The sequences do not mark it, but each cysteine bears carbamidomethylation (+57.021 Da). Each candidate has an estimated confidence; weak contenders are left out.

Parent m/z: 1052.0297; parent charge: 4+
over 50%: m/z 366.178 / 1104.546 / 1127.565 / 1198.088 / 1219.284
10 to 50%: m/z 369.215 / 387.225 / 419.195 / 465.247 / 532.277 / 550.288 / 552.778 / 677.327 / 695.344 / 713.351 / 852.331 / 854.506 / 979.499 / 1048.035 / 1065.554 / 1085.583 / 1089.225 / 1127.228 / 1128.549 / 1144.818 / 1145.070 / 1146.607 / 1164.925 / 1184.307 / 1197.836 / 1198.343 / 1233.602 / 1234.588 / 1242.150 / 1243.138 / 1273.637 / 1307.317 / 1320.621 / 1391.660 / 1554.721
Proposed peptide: TALTYYLDITNPPRTNVLYELAQYASEPSEQEHLHK [90%]
Modified residues: none; Calculated mass: 4204.0753 Da; Precursor mass error: +3.4 ppm; Intensity explained: 57%; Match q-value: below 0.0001; From protein: NADPH--cytochrome P450 reductase (Por, P37040); Location: 369-404; Order not fixed by the main ion series: T1-L3, D8-N11, P12-Q23, P28-K36
Fragment assignments: b4-H2O (369.215), b4 (387.225), b5-H2O (532.277), b5 (550.288), y9²⁺ (552.778), b6-H2O (695.344), b6 (713.351), y25³⁺ (979.499), y9 (1104.546), y29³⁺ (1127.228), y29³⁺ iso1 (1127.565), y30³⁺ (1164.925), y31³⁺ (1219.284), y10 (1233.602), y21-NH3²⁺ (1234.588), y32³⁺ (1273.637), y33³⁺ (1307.317), y11 (1320.621), y12 (1391.660), y13 (1554.721)

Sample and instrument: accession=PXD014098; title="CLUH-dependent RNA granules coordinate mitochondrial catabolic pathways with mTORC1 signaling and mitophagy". Sample organism: Mus musculus. Sample details: material: primary hepatocytes; genotype: liver-specific Cluh knockout. The proteins underwent trypsin digestion. Precursors were fragmented using HCD; instrument: Q Exactive.